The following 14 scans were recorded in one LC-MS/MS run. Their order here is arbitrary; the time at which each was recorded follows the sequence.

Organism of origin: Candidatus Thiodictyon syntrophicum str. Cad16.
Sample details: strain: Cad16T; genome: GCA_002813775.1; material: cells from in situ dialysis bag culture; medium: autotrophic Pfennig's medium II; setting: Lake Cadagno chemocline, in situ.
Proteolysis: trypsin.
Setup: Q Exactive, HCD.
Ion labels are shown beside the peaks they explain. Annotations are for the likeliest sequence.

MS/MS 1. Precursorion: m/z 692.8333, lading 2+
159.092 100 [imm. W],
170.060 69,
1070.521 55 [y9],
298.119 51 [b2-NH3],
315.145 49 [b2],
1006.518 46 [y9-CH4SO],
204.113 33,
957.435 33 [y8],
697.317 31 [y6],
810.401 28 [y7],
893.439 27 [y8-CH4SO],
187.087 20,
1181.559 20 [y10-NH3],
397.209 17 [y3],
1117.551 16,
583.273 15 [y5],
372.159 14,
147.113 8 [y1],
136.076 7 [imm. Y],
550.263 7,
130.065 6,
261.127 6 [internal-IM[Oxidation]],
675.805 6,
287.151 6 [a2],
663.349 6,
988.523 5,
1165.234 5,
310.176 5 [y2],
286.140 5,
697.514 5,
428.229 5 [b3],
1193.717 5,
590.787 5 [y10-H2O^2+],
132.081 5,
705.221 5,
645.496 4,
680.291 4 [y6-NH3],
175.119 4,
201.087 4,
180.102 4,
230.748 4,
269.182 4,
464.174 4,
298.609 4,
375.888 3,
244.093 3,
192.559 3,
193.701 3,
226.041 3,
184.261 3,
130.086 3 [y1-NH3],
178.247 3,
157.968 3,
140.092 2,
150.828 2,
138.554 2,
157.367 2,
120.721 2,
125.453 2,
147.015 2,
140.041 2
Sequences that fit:
1) WQIM[Oxidation]INGESYK - 99%
Elution time: 58.9 minutes

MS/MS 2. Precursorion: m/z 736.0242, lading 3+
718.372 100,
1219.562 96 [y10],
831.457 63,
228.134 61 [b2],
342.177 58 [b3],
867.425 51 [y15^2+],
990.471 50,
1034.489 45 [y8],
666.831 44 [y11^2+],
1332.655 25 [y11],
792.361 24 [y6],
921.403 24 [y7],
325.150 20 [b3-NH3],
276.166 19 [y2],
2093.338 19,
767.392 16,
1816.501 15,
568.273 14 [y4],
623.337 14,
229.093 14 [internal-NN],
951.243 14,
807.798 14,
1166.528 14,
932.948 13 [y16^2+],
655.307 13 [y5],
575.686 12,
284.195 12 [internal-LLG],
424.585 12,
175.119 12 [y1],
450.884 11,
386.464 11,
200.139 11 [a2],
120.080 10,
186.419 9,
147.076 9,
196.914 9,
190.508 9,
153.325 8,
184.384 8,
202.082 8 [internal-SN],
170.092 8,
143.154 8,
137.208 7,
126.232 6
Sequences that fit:
1) INNMSNSLLGQLEHSYETR - 99%
Elution time: 72.1 minutes

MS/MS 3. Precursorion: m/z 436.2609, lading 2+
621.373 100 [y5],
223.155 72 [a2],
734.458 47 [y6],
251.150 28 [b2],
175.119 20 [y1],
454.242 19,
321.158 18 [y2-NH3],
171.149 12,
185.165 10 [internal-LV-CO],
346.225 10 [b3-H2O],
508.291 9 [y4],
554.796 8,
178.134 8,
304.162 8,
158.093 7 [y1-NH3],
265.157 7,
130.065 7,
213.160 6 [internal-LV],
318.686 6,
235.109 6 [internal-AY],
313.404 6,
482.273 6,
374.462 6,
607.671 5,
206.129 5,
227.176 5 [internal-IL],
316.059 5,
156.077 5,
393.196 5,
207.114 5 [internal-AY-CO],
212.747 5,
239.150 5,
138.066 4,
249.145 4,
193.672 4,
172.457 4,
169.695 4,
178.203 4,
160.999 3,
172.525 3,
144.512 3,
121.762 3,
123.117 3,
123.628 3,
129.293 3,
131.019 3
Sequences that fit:
1) HILVAYR - 99%
Elution time: 22.6 minutes

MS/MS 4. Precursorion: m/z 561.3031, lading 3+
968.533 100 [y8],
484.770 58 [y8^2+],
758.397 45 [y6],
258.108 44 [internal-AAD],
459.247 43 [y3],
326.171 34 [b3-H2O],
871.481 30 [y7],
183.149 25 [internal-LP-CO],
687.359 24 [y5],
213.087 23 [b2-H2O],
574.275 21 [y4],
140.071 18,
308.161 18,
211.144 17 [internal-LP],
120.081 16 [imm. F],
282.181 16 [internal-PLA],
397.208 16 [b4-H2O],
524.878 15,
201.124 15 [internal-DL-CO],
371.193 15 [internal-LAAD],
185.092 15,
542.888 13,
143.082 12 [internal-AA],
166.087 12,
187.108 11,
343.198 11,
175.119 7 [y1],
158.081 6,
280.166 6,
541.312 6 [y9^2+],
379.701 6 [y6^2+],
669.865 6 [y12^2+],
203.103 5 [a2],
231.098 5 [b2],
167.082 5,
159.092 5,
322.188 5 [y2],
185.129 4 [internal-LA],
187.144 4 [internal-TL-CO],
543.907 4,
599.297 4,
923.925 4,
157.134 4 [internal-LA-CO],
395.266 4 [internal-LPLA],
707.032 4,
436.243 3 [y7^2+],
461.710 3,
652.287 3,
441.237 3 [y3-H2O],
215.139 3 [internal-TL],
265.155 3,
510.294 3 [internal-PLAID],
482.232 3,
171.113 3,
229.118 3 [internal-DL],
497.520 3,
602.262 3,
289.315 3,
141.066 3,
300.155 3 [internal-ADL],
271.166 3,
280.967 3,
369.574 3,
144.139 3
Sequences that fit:
1) ETLAADLPLAIDHFR - 99%
Elution time: 79.5 minutes

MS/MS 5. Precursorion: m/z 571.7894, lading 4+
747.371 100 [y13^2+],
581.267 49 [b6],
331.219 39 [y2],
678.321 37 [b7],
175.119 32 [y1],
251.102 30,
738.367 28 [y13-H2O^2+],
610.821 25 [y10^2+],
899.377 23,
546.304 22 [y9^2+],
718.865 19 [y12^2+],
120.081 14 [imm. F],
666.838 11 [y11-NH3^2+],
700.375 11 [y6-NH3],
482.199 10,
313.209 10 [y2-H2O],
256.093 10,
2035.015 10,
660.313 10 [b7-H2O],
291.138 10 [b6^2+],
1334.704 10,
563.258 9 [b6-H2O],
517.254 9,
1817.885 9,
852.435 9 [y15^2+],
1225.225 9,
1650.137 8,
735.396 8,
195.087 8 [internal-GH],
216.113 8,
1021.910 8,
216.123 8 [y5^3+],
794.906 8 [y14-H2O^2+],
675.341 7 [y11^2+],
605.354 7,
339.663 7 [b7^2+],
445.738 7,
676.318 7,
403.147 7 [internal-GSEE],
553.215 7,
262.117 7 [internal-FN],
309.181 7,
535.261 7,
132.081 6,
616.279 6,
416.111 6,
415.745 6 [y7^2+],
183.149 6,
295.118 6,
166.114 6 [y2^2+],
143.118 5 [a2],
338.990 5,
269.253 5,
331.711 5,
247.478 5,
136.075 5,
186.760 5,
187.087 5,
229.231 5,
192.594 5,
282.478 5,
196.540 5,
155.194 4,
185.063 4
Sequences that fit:
1) VAGHTDPIGSEEFNLALSDRR - 99%
Elution time: 54.0 minutes

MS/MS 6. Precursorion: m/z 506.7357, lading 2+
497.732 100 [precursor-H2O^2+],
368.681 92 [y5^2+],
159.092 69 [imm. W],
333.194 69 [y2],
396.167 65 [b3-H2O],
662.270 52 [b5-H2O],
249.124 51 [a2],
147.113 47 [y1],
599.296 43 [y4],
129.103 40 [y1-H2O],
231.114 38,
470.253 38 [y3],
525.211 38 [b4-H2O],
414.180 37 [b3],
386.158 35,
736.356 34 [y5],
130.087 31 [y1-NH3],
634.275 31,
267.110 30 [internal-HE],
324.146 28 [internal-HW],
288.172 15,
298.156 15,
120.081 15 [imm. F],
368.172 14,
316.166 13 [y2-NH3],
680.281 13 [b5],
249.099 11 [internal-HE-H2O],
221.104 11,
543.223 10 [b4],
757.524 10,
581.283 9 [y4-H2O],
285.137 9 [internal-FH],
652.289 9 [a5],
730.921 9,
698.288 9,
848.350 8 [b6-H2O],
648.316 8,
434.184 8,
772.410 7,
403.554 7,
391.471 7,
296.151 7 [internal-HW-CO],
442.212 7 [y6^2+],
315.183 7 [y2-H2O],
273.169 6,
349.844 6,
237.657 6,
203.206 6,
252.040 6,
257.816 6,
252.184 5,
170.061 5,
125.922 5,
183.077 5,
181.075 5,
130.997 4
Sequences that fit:
1) EFHEHWK - 99%
Elution time: 10.9 minutes

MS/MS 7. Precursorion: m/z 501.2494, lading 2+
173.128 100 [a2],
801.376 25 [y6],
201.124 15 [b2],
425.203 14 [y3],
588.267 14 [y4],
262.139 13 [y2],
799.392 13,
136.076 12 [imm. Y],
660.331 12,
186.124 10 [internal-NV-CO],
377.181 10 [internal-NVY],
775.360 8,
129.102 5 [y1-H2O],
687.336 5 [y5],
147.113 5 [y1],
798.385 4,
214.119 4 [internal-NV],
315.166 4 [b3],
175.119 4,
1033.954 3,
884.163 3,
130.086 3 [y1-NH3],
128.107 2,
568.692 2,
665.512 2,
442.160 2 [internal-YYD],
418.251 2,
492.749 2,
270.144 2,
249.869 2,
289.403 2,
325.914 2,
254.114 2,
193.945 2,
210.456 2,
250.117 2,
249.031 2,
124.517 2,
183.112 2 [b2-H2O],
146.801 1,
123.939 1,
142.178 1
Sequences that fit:
1) SINVYYDK - 99%
Elution time: 32.6 minutes

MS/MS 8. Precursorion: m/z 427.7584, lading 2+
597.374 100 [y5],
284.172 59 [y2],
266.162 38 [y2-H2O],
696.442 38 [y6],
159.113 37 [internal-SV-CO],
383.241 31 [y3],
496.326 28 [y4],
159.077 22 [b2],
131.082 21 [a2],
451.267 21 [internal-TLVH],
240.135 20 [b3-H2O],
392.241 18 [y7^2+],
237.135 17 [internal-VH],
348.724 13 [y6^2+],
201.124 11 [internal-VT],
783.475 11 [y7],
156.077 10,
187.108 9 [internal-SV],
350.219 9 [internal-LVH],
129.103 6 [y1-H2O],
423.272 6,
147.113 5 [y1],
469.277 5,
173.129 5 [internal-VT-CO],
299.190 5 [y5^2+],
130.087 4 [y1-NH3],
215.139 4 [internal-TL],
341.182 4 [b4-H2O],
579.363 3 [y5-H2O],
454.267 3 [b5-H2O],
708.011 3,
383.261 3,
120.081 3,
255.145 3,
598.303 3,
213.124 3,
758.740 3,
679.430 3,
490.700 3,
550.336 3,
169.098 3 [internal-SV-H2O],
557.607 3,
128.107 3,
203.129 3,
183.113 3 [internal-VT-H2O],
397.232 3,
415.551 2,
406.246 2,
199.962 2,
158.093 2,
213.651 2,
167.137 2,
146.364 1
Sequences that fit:
1) ASVTLVHK - 99%
Elution time: 12.1 minutes

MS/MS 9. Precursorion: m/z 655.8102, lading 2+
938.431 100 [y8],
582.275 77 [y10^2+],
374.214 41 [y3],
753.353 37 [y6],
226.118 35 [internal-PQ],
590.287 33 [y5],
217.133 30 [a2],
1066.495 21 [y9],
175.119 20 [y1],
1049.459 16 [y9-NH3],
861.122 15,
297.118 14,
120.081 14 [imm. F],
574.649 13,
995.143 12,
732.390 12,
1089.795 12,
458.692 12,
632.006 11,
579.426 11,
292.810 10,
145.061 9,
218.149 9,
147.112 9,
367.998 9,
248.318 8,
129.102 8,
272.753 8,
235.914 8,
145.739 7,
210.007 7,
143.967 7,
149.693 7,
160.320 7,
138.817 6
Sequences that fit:
1) FPQGQYTDQAR - 99%
Elution time: 28.9 minutes

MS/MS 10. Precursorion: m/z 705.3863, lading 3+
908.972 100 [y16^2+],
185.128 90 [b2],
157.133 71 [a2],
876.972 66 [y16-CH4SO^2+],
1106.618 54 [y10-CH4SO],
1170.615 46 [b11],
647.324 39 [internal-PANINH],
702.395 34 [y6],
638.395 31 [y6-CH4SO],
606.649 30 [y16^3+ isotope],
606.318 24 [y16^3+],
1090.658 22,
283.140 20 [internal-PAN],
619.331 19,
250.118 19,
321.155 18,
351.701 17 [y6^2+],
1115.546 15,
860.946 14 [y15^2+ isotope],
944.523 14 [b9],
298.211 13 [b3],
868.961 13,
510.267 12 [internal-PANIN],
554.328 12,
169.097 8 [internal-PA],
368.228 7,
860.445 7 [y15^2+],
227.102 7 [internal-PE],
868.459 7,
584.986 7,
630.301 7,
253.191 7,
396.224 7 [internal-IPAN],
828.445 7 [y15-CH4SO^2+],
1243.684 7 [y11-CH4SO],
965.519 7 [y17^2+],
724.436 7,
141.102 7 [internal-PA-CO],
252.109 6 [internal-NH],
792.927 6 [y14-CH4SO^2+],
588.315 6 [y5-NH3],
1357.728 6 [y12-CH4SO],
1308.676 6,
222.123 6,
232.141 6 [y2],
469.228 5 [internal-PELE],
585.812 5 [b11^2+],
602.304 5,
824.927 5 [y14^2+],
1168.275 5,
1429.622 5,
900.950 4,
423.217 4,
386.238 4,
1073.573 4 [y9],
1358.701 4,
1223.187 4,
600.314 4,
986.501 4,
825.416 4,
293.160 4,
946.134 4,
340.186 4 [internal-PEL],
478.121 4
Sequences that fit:
1) AIIPANINHPELEPM[Oxidation]IIGR - 99%
Elution time: 68.8 minutes

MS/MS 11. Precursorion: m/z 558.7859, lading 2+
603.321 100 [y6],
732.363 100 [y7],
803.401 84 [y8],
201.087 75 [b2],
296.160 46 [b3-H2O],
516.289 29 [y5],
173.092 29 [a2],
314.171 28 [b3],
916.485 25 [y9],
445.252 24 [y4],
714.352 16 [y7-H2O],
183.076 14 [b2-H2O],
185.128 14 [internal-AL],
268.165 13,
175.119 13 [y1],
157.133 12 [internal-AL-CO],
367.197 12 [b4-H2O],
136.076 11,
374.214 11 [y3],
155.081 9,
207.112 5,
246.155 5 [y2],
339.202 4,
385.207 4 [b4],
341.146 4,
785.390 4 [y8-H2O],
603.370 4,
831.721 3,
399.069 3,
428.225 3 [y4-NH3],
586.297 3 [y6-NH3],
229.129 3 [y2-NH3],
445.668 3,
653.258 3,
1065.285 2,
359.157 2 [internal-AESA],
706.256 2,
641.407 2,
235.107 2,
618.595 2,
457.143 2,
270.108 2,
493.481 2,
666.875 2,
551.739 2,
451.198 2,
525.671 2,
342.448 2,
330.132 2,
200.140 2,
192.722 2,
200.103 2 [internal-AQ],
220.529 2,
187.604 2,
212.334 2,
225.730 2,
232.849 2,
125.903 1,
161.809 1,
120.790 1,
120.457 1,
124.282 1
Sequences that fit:
1) EALAESAAQAR - 99%
Elution time: 20.7 minutes

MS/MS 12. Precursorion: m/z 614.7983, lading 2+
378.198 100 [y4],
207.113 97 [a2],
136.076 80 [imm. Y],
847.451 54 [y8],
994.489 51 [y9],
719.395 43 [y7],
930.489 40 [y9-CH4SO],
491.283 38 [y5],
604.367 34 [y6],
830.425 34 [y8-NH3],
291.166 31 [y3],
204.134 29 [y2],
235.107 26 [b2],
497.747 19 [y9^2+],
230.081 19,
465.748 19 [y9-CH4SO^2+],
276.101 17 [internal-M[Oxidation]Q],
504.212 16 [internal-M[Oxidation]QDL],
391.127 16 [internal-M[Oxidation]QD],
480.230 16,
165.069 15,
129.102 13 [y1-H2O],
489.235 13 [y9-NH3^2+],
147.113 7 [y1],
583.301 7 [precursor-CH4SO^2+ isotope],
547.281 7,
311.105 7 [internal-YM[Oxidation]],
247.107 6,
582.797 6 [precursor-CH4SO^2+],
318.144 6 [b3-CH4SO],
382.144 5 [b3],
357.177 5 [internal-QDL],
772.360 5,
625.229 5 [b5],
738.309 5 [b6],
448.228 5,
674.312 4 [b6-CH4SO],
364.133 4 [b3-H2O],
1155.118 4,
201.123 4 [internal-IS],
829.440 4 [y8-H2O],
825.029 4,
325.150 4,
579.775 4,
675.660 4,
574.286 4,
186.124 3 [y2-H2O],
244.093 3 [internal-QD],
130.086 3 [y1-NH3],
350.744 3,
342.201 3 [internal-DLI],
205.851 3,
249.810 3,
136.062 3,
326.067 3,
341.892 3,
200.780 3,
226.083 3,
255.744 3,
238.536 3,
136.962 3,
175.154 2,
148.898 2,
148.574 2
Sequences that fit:
1) AYM[Oxidation]QDLISSGK - 99%
Elution time: 33.1 minutes

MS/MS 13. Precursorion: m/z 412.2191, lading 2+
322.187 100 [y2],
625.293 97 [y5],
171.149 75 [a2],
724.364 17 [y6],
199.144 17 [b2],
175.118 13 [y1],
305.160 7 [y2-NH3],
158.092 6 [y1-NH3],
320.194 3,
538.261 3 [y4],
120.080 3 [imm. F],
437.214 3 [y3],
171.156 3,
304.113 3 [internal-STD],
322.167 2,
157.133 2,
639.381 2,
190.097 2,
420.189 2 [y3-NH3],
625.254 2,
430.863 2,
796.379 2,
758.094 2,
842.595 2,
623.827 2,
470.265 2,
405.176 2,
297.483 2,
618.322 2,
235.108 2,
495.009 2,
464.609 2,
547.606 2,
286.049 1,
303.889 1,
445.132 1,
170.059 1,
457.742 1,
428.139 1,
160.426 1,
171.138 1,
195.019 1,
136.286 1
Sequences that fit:
1) VVSTDFR - 99%
Elution time: 24.2 minutes

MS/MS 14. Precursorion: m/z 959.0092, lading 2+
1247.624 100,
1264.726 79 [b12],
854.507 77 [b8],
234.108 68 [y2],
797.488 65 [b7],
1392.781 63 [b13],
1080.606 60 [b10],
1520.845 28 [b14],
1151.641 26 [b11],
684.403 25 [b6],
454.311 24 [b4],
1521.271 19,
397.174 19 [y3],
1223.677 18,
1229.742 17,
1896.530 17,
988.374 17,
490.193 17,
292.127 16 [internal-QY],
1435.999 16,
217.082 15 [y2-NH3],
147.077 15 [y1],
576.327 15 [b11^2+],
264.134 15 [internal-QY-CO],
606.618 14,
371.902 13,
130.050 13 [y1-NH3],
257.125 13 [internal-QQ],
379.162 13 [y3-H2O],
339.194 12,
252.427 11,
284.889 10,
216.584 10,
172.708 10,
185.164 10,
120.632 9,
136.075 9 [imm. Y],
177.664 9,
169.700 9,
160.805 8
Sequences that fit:
1) RVVVTELGPEALQQYSQ - 99%
Elution time: 70.4 minutes